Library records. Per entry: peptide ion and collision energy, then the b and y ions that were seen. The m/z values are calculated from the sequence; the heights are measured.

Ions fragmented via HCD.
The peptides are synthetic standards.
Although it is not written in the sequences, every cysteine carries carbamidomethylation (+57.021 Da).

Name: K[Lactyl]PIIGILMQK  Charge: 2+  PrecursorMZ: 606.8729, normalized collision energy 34
147.113	65	y1+
275.171	26	y2+
298.176	38	b2+
406.212	33	y3+
411.260	100	b3+
506.815	15	y9++
519.296	35	y4+
524.344	10	b4+
581.366	9	b5+
632.380	7	y5+
689.401	67	y6+
694.450	23	b6+
802.486	80	y7+
807.534	18	b7+
915.570	31	y8+
938.574	5	b8+
1012.622	59	y9+

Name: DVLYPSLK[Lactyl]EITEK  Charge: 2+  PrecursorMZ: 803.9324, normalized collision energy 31
147.113	19	y1+
215.103	100	b2+
276.155	4	y2+
328.187	62	b3+
377.203	9	y3+
466.769	1	y7++
490.287	8	y4+
491.250	9	b4+
558.811	29	y9++
588.303	2	b5+
619.330	16	y5+
640.343	3	y10++
675.335	10	b6+
696.885	1	y11++
788.419	1	b7+
819.446	4	y6+
932.530	6	y7+
1019.562	8	y8+
1116.615	73	y9+
1279.678	12	y10+
1392.762	4	y11+

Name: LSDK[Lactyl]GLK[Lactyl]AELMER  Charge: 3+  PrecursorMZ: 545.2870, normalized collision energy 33
175.119	61	y1+
201.123	23	b2+
304.162	13	y2+
316.150	21	b3+
435.202	36	y3+
516.266	9	b4+
548.286	55	y4+
573.288	24	b5+
677.329	50	y5+
686.372	21	b6+
748.366	100	y6+
886.488	5	b7+
948.482	13	y7+
1118.587	4	y9+

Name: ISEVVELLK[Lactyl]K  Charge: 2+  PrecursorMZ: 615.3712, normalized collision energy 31
147.113	54	y1+
201.123	78	b2+
330.166	49	b3+
347.229	77	y2+
429.234	44	b4+
450.792	2	y7++
460.313	47	y3+
528.303	7	b5+
542.318	15	b9++
573.397	38	y4+
657.345	12	b6+
702.440	100	y5+
770.429	12	b7+
801.508	74	y6+
883.513	5	b8+
900.576	45	y7+
1029.619	26	y8+
1116.651	80	y9+

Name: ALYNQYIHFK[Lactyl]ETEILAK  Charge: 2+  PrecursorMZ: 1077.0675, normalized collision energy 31
147.113	100	y1+
185.128	31	b2+
218.150	88	y2+
331.234	53	y3+
348.192	11	b3+
444.318	16	y4+
573.361	33	y5+
590.293	57	b5+
644.351	31	y10++
674.408	11	y6+
700.893	4	y11++
740.367	16	b11++
753.357	52	b6+
790.891	2	b12++
866.441	9	b7+
903.475	47	y14++
985.007	40	y15++
1003.500	60	b8+
1003.567	17	y8+
1150.635	36	y9+
1287.694	64	y10+
1350.684	33	b10+
1400.778	25	y11+
1479.727	3	b11+
1709.817	16	b13+
1805.943	3	y14+
1822.901	16	b14+
1935.985	5	b15+

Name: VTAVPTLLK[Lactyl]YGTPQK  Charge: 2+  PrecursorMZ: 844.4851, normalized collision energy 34
147.113	10	y1+
201.123	17	b2+
272.160	40	b3+
275.171	3	y2+
371.229	6	b4+
372.224	36	y3+
473.272	8	y4+
530.293	12	y5+
659.374	11	y11++
693.357	25	y6+
893.473	18	y7+
1006.557	16	y8+
1119.641	10	y9+
1220.688	8	y10+
1317.741	100	y11+
1416.810	2	y12+

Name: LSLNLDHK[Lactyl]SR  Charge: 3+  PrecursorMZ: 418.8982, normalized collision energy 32
175.119	100	y1+
201.123	56	b2+
262.151	11	y2+
300.167	31	y4++
357.680	9	y5++
414.222	21	y6++
428.250	2	b4+
462.267	8	y3+
471.244	59	y7++
497.272	5	b8++
527.786	46	y8++
540.788	1	b9++
571.302	99	y9++
599.326	35	y4+
714.353	41	y5+
827.437	25	y6+
941.480	24	y7+

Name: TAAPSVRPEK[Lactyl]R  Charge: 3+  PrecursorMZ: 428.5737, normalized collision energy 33
173.092	52	b2+
175.119	12	y1+
244.129	5	b3+
301.169	1	y4++
341.182	1	b4+
375.235	25	y2+
379.219	1	y5++
428.754	6	y6++
472.270	32	y7++
504.278	2	y3+
520.796	100	y8++
556.315	88	y9++
591.833	36	y10++
601.330	20	y4+
683.383	1	b7+
757.432	1	y5+
780.436	1	b8+
856.500	1	y6+
909.479	2	b9+
943.532	1	y7+
1040.585	1	y8+

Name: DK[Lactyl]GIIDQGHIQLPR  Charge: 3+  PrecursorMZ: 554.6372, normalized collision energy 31
175.119	100	y1+
187.090	5	b3++
193.132	2	y3++
272.172	26	y2+
300.174	5	b5++
316.150	69	b2+
373.172	37	b3+
382.232	4	y6++
385.256	10	y3+
410.743	9	y7++
474.772	9	y8++
513.314	16	y4+
532.286	24	y9++
588.828	26	y10++
626.398	5	y5+
645.370	17	y11++
673.881	32	y12++
714.367	7	b6+
744.396	1	b13++
763.457	13	y6+
820.479	15	y7+
899.447	1	b8+
948.537	9	y8+
1063.564	9	y9+

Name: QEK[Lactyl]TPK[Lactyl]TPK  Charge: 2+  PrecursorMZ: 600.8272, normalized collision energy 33
147.113	8	y1+
244.166	46	y2+
258.108	9	b2+
321.695	4	y5++
345.213	21	y3+
372.219	1	y6++
458.225	7	b3+
472.277	3	y7++
545.329	5	y4+
559.272	2	b4+
642.382	100	y5+
743.430	36	y6+
856.441	1	b6+
943.546	18	y7+
1072.589	4	y8+

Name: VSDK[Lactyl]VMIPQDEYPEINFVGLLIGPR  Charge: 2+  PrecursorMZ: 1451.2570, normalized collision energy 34
175.119	8	y1+
187.108	3	b2+
272.172	3	y2+
302.135	6	b3+
329.193	25	y3+
442.277	12	y4+
502.251	100	b4+
555.361	14	y5+
601.319	48	b5+
725.467	23	y7+
732.360	45	b6+
824.535	10	y8+
845.444	8	b7+
971.604	9	y9+
1085.647	17	y10+
1198.731	15	y11+
1424.826	85	y13+
1587.889	24	y14+
1716.932	22	y15+
1831.959	8	y16+

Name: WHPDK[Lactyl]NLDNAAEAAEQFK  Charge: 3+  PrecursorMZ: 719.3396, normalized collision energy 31
147.113	39	y1+
294.181	100	y2+
324.146	71	b2+
411.703	6	y7++
422.240	12	y3+
425.696	12	b6++
482.238	4	b7++
482.740	8	y9++
536.225	9	b4+
539.751	3	b8++
551.282	36	y4+
596.773	19	b9++
597.275	6	y11++
622.320	36	y5+
632.291	60	b10++
667.810	3	b11++
693.357	70	y6+
736.341	7	b5+
803.368	2	b14++
822.399	97	y7+
850.384	29	b6+
893.436	68	y8+
963.468	10	b7+
964.473	6	y9+
985.466	5	y17++
1078.495	44	b8+
1078.516	44	y10+
1192.538	4	b9+
1193.543	11	y11+
1306.627	6	y12+

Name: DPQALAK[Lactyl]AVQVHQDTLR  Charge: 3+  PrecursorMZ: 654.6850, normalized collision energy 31
175.119	100	y1+
213.087	28	b2+
288.203	5	y2+
341.146	28	b3+
385.201	5	y6++
389.251	18	y3+
412.183	58	b4+
434.735	11	y7++
498.765	5	y8++
504.278	14	y4+
525.267	14	b5+
548.299	22	y9++
583.817	34	y10++
596.304	7	b6+
632.336	24	y5+
683.875	36	y11++
719.394	30	y12++
769.395	48	y6+
775.936	26	y13++
787.402	2	b14++
796.420	7	b7+
811.455	41	y14++
868.464	17	y7+
875.484	36	y15++
996.522	35	y8+
1094.584	2	b10+
1095.591	19	y9+
1166.628	31	y10+
1366.744	2	y11+